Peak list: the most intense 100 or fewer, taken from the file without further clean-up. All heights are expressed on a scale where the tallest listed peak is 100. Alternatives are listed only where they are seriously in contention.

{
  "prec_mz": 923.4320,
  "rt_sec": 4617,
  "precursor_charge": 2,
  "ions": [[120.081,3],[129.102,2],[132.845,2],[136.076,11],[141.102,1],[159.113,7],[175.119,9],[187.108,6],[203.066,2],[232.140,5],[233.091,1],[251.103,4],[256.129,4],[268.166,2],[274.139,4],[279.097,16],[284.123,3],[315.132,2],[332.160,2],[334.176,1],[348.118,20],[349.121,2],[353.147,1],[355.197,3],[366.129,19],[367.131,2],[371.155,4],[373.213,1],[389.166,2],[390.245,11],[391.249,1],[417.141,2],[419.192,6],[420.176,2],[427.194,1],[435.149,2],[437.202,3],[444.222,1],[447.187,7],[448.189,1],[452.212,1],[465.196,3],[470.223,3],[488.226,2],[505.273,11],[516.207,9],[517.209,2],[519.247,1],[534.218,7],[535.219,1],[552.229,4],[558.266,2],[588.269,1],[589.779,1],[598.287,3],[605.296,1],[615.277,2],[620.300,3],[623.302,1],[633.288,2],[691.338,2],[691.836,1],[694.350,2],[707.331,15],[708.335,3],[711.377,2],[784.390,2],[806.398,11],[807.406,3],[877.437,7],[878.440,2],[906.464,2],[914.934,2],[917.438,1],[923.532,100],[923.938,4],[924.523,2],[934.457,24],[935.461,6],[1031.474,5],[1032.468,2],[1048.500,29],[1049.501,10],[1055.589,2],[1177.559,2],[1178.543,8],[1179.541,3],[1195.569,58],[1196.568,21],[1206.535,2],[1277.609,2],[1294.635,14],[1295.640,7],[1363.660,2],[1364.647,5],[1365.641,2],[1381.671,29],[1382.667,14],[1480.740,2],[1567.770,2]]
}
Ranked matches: {"YDSVSVFNGAVSDDSKR": 0.99}
PTMs: none
Chemical formula: C78H120N22O30
Calculated monoisotopic mass: 1844.8541 Da
Cleavages seen: 14 of 16
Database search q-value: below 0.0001
From protein: Procollagen C-endopeptidase enhancer 1 (Pcolce, Q61398)
Taxon: Mus musculus
Residues whose order the peaks leave open: Y1-D2, S15-K16
Explained peaks: 175.119 y1; 390.245 y3; 505.273 y4; 620.300 y5; 707.331 y6; 806.398 y7; 877.437 y8; 934.457 y9; 1048.500 y10; 1195.569 y11; 598.287 y11++; 1294.635 y12; 1381.671 y13; 691.338 y13++; 1480.740 y14; 1567.770 y15; 784.390 y15++; 279.097 b2; 366.129 b3; 465.196 b4; 552.229 b5; 917.438 y9-NH3; 1031.474 y10-NH3; 1177.559 y11-H2O; 1178.543 y11-NH3; 589.779 y11-NH3++; 1277.609 y12-NH3; 1363.660 y13-H2O; 1364.647 y13-NH3; 348.118 b3-H2O; 447.187 b4-H2O; 534.218 b5-H2O; 633.288 b6-H2O; 251.103 a2; 437.202 a4; 159.113 internal SV-CO; 187.108 internal SV; 203.066 internal DS; 256.129 internal SVS-H2O; 274.139 internal SVS; 334.176 internal SVF; 389.166 internal DSVS; 120.081 immonium F; 136.076 immonium Y; 349.121 b3-H2O isotope; 367.131 b3 isotope; 391.249 y3 isotope; 448.189 b4-H2O isotope; 535.219 b5-H2O isotope; 691.836 y13++ isotope; 708.335 y6 isotope; 807.406 y7 isotope; 878.440 y8 isotope; 935.461 y9 isotope; 1049.501 y10 isotope; 1179.541 y11-NH3 isotope; 1196.568 y11 isotope; 1295.640 y12 isotope; 1365.641 y13-NH3 isotope; 1382.667 y13 isotope

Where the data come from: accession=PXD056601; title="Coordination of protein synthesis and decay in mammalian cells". Material from Mus musculus was analysed. The study asks how changes in global protein synthesis rates alter protein degradation and dilution rates in mammalian cells. It combines live-cell imaging and modelling with label-free proteomics of mouse fibroblasts (NIH/3T3) and mouse embryonic stem cells (CGR8) treated with cycloheximide or DMSO vehicle. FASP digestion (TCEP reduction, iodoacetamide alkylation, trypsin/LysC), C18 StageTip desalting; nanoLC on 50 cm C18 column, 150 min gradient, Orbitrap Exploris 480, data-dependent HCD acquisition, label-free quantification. The proteins had been digested by trypsin. Instrument: Orbitrap Exploris 480 (fragmentation by HCD).